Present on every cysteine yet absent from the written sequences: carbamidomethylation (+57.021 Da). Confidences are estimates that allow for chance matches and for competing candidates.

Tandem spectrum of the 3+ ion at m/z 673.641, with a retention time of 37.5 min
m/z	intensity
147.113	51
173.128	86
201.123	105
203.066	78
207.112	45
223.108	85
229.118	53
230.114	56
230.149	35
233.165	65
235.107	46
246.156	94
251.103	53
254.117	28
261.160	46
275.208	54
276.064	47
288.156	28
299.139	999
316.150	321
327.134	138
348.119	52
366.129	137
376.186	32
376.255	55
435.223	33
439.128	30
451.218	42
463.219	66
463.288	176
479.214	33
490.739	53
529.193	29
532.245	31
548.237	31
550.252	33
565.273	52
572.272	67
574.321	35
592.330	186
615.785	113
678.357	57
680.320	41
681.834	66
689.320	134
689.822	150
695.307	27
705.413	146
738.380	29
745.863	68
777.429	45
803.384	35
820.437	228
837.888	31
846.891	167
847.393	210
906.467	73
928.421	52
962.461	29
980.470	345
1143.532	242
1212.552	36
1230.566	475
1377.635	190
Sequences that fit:
1. YYSDLFSYCDIESTKK | almost certain, 99%
PTMs: only the fixed ones
Molecular formula: C91H131N19O31S
Theoretical neutral mass: 2017.8979 Da
Intensity explained: 88%
Backbone bonds with an ion: 14 of 15
Protein match: RalBP1-associated Eps domain-containing protein 1 (Reps1, O54916)
Protein's organism: Mus musculus
Order not fixed by the main ion series: S3-D4
Peak annotations: 147.113: y1+; 201.123: int DL-CO; 203.066: int SD; 207.112: int FS-CO; 223.108: int YS-CO; 229.118: int DL; 230.149: int TK; 233.165: int LF-CO; 235.107: int FS; 251.103: int YS; 261.160: int LF; 275.208: y2+; 276.064: int CD; 288.156: y5-NH3++; 299.139: a2+; 316.150: int SDL; 327.134: b2+; 348.119: int YSD-H2O; 366.129: int YSD; 376.186: int DLF; 376.255: y3+; 439.128: int YCD; 463.219: int SDLF; 463.288: y4+; 479.214: int YSDL; 490.739: y8++; 529.193: b4+; 572.272: y9++; 574.321: y5-H2O+; 592.330: y5+; 615.785: y10++; 680.320: y11-H2O++; 689.320: y11++; 689.822: y11++ isotope; 705.413: y6+; 745.863: y12++; 820.437: y7+; 837.888: y14-H2O++; 846.891: y14++; 847.393: y14++ isotope; 928.421: y15++; 962.461: y8-H2O+; 980.470: y8+; 1143.532: y9+; 1212.552: y10-H2O+; 1230.566: y10+; 1377.635: y11+

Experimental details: Taxonomy: Mus musculus. Streptavidin bead pull-down of biotinylated proteins from TurboID-MFN2 expressing cells; LC-MS/MS on Q Exactive. Recorded for this sample: strain: B16F10; material: cells; genotype: stable expression of TurboID-MFN2; extract: streptavidin pull-down of biotinylated proteins. The protease used was trypsin. Spectra were recorded on Q Exactive using HCD fragmentation.